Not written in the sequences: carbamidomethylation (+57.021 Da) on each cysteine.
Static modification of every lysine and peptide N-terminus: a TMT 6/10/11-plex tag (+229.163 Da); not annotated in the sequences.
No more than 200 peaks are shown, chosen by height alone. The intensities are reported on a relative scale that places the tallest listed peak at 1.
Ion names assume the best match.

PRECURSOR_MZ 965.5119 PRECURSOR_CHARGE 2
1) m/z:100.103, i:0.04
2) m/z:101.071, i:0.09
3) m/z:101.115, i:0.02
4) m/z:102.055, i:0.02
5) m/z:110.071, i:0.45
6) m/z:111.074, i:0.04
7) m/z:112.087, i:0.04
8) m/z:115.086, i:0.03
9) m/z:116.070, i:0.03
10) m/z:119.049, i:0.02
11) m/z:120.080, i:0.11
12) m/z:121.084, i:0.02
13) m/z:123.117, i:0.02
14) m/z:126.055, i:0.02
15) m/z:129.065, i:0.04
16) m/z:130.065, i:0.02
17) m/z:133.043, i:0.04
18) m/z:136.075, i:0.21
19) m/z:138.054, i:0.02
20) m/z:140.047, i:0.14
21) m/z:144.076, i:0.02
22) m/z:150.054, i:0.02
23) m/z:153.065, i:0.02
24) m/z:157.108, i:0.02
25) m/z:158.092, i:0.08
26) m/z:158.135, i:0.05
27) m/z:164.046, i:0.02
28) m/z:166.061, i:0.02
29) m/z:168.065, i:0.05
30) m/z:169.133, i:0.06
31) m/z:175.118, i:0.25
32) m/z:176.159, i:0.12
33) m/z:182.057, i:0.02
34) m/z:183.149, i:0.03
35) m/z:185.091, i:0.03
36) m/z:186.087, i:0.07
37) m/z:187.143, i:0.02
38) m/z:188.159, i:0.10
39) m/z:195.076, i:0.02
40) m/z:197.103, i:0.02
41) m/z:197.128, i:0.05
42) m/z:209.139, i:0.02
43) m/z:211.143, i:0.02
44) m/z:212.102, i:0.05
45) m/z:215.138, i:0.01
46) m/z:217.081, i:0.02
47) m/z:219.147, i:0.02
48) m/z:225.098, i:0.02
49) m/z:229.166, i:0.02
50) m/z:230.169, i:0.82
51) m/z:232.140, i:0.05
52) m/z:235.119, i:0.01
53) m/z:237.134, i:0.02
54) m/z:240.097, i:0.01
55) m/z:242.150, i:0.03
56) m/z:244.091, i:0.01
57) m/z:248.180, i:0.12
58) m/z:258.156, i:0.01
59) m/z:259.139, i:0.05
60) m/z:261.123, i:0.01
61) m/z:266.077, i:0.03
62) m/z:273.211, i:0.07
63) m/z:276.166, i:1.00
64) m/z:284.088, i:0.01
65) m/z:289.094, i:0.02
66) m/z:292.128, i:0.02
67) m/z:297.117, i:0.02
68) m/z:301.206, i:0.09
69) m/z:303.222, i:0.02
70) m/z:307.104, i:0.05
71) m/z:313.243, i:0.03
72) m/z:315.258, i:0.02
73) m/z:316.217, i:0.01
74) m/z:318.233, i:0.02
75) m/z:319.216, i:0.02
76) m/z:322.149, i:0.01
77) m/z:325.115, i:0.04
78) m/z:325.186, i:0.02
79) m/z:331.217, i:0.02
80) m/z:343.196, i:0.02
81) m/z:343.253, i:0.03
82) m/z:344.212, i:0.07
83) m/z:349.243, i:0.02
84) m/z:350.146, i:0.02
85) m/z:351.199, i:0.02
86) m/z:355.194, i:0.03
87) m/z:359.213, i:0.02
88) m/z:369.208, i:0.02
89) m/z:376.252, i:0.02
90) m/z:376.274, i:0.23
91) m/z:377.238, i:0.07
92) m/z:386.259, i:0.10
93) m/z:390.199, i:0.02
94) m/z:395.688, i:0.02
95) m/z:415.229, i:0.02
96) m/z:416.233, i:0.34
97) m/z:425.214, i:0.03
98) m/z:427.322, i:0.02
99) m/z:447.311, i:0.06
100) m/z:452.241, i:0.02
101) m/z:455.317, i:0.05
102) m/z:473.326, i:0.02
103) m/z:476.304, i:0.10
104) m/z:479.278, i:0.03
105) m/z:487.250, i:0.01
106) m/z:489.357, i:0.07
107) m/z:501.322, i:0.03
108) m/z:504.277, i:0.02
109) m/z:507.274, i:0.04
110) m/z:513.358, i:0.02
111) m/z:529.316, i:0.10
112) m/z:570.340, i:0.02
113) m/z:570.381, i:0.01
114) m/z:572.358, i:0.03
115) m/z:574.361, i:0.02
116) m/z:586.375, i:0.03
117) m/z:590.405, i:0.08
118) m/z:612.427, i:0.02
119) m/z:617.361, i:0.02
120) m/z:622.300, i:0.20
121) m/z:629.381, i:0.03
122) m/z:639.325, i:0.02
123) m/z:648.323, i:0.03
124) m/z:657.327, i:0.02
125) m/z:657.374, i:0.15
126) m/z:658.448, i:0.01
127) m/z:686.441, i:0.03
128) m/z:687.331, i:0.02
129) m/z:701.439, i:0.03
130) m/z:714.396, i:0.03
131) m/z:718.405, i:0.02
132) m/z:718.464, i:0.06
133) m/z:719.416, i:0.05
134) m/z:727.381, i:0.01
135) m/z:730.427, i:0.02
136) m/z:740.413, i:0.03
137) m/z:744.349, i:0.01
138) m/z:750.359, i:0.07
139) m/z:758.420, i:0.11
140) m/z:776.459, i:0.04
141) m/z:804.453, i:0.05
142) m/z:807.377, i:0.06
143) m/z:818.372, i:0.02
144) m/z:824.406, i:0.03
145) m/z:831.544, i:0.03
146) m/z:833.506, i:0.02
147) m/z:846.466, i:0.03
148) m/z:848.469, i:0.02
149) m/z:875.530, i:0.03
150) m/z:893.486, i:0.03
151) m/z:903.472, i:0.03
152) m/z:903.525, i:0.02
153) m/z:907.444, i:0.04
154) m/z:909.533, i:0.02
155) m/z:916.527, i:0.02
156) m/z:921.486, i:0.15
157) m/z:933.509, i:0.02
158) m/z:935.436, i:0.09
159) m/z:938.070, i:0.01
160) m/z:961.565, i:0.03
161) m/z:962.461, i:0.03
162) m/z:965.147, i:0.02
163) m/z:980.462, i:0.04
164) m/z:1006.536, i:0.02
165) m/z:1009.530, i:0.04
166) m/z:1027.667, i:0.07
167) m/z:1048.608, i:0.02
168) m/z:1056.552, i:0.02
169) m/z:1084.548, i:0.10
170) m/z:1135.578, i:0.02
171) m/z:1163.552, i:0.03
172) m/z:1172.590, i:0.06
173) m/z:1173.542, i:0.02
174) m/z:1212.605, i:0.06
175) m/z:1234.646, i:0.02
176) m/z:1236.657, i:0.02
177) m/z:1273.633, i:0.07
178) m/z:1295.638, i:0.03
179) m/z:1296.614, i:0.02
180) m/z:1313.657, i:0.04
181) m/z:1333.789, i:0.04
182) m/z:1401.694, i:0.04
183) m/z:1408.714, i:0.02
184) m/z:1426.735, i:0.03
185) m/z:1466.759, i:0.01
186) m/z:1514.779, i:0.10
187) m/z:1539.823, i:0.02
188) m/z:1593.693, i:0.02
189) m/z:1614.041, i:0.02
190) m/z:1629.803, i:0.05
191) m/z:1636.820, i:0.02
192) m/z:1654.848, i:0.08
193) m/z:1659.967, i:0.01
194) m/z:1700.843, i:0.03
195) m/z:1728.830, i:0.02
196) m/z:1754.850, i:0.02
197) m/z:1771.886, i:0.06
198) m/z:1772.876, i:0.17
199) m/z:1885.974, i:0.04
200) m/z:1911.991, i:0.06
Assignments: [(175.118, "y(1)"), (276.166, "y(2)"), (504.277, "y(4)"), (617.361, "y(5)"), (718.405, "y(6)"), (846.466, "y(7)"), (1009.530, "y(8)"), (1172.590, "y(9)"), (1273.633, "y(10)"), (1401.694, "y(11)"), (1514.779, "y(12)"), (1629.803, "y(13)"), (301.206, "b(1)"), (416.233, "b(2)"), (529.316, "b(3)"), (657.374, "b(4)"), (758.420, "b(5)"), (921.486, "b(6)"), (1084.548, "b(7)"), (1212.605, "b(8)"), (1313.657, "b(9)"), (1426.735, "b(10)"), (1539.823, "b(11)"), (1654.848, "b(12)"), (157.108, "y(1)-H2O"), (158.092, "y(1)-NH3"), (258.156, "y(2)-H2O"), (259.139, "y(2)-NH3"), (487.250, "y(4)-NH3"), (740.413, "b(5)-H2O"), (903.472, "b(6)-H2O"), (1295.638, "b(9)-H2O"), (1296.614, "b(9)-NH3"), (1408.714, "b(10)-H2O"), (273.211, "a(1)"), (501.322, "a(3)"), (629.381, "a(4)"), (730.427, "a(5)"), (893.486, "a(6)"), (1056.552, "a(7)"), (325.186, "internal LQT-H2O"), (343.196, "internal LQT"), (101.071, "imm. Q"), (112.087, "imm. R-NH3"), (136.075, "imm. Y"), (230.169, "tag ion")]
Matches:
#1 ADLQTYYQTLIDTR - 99%
Mods: only the fixed ones
Molecular formula: C83[13C]4H137N20[15N]O28
Theoretical neutral mass: 1929.0046 Da
Precursor error: +2.4 ppm
Intensity explained: 44%
Bond coverage: 13 of 13
Neutral mass: 1929.009 Da
Residues whose order the peaks leave open: none

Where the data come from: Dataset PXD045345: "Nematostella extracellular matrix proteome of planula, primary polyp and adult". Biological source: Nematostella vectensis. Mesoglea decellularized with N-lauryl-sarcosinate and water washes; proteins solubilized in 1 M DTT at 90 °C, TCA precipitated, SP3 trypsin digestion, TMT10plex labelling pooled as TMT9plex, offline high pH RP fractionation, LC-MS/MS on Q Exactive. Sample conditions: material: decellularized mesoglea (extracellular matrix). The protein sample was treated with trypsin for digestion. Instrument | Q Exactive.